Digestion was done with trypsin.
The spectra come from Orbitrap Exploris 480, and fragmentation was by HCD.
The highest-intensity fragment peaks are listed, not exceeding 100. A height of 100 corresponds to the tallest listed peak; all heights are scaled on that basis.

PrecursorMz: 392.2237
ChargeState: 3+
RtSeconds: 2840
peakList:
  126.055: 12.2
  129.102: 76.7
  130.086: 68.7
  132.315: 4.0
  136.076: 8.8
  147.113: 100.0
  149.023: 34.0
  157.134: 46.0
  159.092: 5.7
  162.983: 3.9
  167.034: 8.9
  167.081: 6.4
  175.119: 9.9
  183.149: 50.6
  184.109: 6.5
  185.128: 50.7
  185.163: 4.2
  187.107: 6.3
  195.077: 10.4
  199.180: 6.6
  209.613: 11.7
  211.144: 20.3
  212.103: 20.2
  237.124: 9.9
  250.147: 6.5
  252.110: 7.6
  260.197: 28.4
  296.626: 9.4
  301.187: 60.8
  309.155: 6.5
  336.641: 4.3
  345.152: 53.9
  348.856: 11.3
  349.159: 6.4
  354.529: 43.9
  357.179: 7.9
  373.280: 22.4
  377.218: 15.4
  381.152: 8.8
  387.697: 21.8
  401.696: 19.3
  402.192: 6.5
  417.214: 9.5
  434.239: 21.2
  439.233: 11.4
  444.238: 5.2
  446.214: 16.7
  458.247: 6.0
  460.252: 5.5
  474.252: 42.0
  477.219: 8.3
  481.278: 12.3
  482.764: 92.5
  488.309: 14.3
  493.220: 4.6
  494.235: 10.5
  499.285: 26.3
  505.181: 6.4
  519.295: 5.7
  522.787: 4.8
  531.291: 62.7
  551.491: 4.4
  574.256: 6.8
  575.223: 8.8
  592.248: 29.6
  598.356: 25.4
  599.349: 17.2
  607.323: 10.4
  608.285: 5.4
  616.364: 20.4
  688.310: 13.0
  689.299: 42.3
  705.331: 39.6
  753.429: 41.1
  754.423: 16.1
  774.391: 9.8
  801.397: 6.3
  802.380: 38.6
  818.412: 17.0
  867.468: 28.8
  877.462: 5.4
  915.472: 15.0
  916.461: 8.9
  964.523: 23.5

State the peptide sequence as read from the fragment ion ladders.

A precursor at m/z 392.2237 with charge 3+ means a neutral mass of 1173.649 Da.

y ions, from the C-terminus, starting at water plus a proton (19.018):
y1 147.113: +128.095 = K
y2 260.197: +113.084 = L/I
y3 373.280: +113.083 = L/I
y4 488.309: +115.029 = D
y5 616.364: +128.055 = Q
y6 753.429: +137.065 = H
y7 867.468: +114.039 = N
y8 964.523: +97.055 = P
Step from the last y ion to MH+: 210.13 = a gap that fits L/I + P (order open)

b-ion ladder, read starting at the N-terminus, from a single proton (1.007):
b2 211.144: +210.137 = a gap that fits L/I + P (order open)
b? 802.380: +591.236 = a stretch that the mass alone does not identify
b? 915.472: +113.092 = L/I
Taking water and the last b ion from MH+ leaves 241.17 = a gap that fits K + L/I (order open)

Combined: <gap 210.137>PNHQDLLK. These steps give only the mass of each gap. Leu and Ile weigh the same, so both are written L.

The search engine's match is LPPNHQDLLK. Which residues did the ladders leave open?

210.137: LP, 210.137 by calculation
Total: 1173.651 Da calculated, 1173.649 Da from the precursor.

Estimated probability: 99%
Marked peaks:
147.113  y1
482.764  y8++
129.102  y1-H2O
130.086  y1-NH3
531.291  y9++
183.149  a2
354.529  y9+++
689.299  int(PPNHQD)
474.252  y8-NH3++
753.429  y6
705.331  int(PNHQDL)
802.380  b7
592.248  int(PNHQD)
867.468  y7
260.197  y2
598.356  y5-H2O
964.523  y8
373.280  y3
434.239  y7++
616.364  y5
211.144  b2
212.103  int(PN)
401.696  b7++
446.214  int(PPNH)
377.218  y6++
915.472  b8
488.309  y4
494.235  int(HQDL)
774.391  a7
381.152  int(HQD)
477.219  int(PNHQ)
357.179  int(QDL)
252.110  int(NH)
309.155  int(PPN)
184.109  int(PN-CO)
349.159  int(PNH)